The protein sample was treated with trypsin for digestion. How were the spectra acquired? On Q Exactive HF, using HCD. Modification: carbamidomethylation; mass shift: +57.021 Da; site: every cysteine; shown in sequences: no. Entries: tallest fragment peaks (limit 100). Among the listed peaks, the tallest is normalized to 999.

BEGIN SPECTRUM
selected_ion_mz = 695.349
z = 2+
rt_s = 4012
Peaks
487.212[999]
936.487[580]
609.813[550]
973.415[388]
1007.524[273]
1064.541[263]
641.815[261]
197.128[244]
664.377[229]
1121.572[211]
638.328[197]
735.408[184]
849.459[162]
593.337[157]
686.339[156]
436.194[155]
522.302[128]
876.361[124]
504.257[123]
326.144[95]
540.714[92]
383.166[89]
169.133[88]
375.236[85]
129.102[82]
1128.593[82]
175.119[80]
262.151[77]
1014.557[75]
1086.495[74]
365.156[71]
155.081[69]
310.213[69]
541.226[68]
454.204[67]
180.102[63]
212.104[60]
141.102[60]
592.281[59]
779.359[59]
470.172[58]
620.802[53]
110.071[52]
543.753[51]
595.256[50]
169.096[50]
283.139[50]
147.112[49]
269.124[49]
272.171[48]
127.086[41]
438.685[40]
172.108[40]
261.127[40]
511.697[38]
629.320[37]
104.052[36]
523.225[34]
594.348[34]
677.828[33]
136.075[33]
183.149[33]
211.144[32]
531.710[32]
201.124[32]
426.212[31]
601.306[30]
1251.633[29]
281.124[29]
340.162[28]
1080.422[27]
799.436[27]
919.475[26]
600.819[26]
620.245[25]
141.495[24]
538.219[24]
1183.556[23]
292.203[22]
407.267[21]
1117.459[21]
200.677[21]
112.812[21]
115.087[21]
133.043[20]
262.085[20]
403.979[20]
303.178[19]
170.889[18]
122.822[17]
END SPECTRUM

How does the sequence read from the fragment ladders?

The precursor at m/z 695.349, charge 2+, has a neutral mass of 1388.683 Da.

Stepping through the y ions from the C-terminus, beginning from water plus a proton (19.018):
y1 175.119: +156.101 = R
y2 262.151: +87.032 = S
y3 375.236: +113.085 = L/I
y4 522.302: +147.066 = F
y5 593.337: +71.035 = A
y6 664.377: +71.040 = A
y7 735.408: +71.031 = A
y8 849.459: +114.051 = N
y9 936.487: +87.028 = S
y10 1007.524: +71.037 = A
y11 1064.541: +57.017 = G
y12 1121.572: +57.031 = G
From the last y ion to the intact peptide (MH+): 268.12 = perhaps H + M (order unknown)

b series from the N-terminal end, starting value H+ (1.007):
b 269.124: +268.117 = perhaps H + M (order unknown)
b 326.144: +57.020 = G
b 383.166: +57.022 = G
b 454.204: +71.038 = A
b 541.226: +87.022 = S

The steps fix {268.117}GGASNAAAFLSR, where a mass stands for residues that they leave open. L = Leu or Ile.

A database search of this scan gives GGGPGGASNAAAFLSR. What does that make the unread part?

268.117 = GGGP (calculated 268.117)
Whole peptide: calculated 1388.680 Da, measured 1388.683.

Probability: 0.99
Peak annotations: 127.086 is int. GP-CO, 155.081 is int. GP, 175.119 is y1, 201.124 is int. LS, 212.104 is int. GGP, 262.151 is y2, 269.124 is b4, 283.139 is int. PGGA, 326.144 is b5, 365.156 is b6-H2O, 375.236 is y3, 383.166 is b6, 436.194 is b7-H2O, 454.204 is b7, 504.257 is y10^2+, 522.302 is y4, 523.225 is b8-H2O, 541.226 is b8, 593.337 is y5, 600.819 is y13-H2O^2+, 601.306 is y13-NH3^2+, 609.813 is y13^2+, 629.320 is y14-H2O^2+, 638.328 is y14^2+, 664.377 is y6, 686.339 is parent-H2O^2+, 735.408 is y7, 849.459 is y8, 919.475 is y9-NH3, 936.487 is y9, 1007.524 is y10, 1064.541 is y11, 1121.572 is y12